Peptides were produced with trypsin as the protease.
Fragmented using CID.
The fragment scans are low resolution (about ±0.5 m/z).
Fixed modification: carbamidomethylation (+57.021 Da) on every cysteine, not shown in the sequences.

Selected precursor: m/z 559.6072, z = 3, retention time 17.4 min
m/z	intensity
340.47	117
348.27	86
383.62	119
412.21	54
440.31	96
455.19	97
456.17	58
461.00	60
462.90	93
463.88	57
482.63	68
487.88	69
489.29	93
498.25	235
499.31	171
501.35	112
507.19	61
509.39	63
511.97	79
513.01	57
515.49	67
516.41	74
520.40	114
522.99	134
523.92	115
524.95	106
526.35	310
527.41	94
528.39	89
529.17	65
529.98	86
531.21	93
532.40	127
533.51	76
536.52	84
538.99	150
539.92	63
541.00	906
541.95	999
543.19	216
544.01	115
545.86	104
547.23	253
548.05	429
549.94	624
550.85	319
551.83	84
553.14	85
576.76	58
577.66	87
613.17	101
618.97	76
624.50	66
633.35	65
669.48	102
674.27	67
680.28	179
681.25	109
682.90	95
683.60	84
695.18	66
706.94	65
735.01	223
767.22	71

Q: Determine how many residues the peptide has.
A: Number of residues: 17.

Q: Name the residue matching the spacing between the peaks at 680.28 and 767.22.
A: gap=86.94; residue=serine (S); residue mass=87.03

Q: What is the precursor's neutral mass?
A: The calculation (m/z − 1.00728) × 3 returns 1675.800 Da.

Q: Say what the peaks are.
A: y6 at 680.28; y7 +S at 767.22; y11^2 at 541.00; b8^2 at 383.62; b9^2 +G at 412.21; b7^2 or y3-NH3 at 348.27

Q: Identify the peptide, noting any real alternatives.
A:
* KAHMAGVAGSSGEEAFK - near certain, 98%

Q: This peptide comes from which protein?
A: UBA domain-containing protein (CHLRE_01g030550v5, A0A2K3E6Q3), residues 354 to 370.

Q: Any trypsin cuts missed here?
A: 1 in total, after K1.

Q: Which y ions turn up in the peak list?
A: y6, y7 and y11.